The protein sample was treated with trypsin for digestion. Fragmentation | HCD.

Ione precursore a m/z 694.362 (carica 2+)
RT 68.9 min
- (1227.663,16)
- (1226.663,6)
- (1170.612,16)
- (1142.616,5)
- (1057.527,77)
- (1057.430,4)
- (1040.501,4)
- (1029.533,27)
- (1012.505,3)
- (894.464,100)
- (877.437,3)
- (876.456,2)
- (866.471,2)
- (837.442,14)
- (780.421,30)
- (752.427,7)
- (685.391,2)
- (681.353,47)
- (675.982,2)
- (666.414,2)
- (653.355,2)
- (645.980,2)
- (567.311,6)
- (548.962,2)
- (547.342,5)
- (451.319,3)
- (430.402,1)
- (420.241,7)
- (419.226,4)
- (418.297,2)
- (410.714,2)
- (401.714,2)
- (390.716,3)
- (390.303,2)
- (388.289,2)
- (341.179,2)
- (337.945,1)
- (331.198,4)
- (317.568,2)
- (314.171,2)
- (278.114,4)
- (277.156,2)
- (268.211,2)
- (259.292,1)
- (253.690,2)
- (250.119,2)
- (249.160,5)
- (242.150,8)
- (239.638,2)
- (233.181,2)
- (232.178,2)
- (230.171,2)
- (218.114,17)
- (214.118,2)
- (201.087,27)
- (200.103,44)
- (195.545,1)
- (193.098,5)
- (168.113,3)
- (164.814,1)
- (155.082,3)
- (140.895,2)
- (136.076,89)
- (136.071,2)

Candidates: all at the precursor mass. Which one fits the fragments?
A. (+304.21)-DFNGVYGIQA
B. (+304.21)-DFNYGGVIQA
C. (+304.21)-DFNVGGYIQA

The answer is C.

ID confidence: near certain
Peaks accounted for: 218.11 y2, 331.20 y3, 420.24 b1, 567.31 b2, 681.35 b3, 780.42 b4, 837.44 b5, 894.46 b6, 1057.53 b7, 1170.61 b8, 200.10 y2-H2O, 201.09 y2-NH3, 314.17 y3-NH3, 876.46 b6-H2O, 877.44 b6-NH3, 1040.50 b7-NH3, 653.36 a3, 752.43 a4, 866.47 a6, 1029.53 a7, 1142.62 a8, 214.12 int(NV), 242.15 int(IQ), 249.16 int(YI-CO), 277.16 int(YI), 278.11 int(GGY), 136.08 immonium Y